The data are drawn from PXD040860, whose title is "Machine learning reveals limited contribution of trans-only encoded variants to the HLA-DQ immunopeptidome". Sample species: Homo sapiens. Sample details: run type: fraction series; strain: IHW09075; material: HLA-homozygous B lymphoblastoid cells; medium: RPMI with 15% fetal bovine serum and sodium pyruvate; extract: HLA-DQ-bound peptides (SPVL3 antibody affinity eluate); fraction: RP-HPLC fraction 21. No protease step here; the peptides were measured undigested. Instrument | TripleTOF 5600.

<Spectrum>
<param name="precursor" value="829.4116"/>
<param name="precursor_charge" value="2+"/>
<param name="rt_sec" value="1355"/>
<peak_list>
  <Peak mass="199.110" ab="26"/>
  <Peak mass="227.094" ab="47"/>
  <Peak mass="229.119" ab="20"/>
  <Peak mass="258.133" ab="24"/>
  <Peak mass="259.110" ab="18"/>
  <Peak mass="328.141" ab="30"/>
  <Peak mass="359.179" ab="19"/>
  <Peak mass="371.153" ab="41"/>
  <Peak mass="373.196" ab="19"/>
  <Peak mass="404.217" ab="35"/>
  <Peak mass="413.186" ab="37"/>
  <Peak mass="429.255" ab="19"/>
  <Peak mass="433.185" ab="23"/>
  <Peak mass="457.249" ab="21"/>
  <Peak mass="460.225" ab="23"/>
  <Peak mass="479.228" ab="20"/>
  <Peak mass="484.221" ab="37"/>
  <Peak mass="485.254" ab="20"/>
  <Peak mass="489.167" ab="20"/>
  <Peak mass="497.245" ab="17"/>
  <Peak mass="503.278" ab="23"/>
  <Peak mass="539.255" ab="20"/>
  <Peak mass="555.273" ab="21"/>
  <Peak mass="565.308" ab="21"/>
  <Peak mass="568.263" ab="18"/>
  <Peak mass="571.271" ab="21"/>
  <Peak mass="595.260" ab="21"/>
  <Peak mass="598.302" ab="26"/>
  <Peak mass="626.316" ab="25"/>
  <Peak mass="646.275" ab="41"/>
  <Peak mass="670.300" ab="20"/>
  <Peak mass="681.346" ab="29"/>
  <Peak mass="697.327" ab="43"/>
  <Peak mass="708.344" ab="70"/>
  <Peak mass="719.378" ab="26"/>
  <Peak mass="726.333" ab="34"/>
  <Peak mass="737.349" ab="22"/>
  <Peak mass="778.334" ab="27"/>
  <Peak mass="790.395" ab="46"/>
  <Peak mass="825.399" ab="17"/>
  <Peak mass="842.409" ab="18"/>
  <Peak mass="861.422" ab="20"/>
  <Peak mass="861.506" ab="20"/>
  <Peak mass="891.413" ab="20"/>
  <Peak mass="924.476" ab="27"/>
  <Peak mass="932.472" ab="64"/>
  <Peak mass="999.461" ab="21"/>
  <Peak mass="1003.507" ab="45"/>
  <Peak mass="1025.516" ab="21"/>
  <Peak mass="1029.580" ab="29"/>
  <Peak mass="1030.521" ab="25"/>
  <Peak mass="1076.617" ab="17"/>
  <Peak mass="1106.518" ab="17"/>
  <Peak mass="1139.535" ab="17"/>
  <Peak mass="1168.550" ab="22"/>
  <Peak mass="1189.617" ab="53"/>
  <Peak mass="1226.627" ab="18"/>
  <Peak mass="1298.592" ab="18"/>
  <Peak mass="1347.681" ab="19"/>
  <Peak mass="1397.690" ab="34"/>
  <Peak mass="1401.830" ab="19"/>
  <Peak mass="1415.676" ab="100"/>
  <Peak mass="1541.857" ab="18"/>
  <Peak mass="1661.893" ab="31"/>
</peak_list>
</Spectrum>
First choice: LEPEWAAAASEVKEQ 0.99
Calculated monoisotopic mass: 1656.7995 Da | Precursor mass error: +5.5 ppm | Share of listed intensity explained: 36% | Bonds covered: 9 of 14 | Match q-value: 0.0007 | Taxon: Homo sapiens | Precursor neutral mass: 1656.809 Da | Residues the ladder does not order: L1-E2, P3-E4, S10-E11, K13-Q15
Annotated peaks:
404.217	y3
503.278	y4
719.378	y6
790.395	y7
861.422	y8
932.472	y9
1003.507	y10
1189.617	y11
1415.676	y13
708.344	y13(2+)
726.333	b6
485.254	y4-18
1397.690	y13-18
413.186	int. PEW
484.221	int. PEWA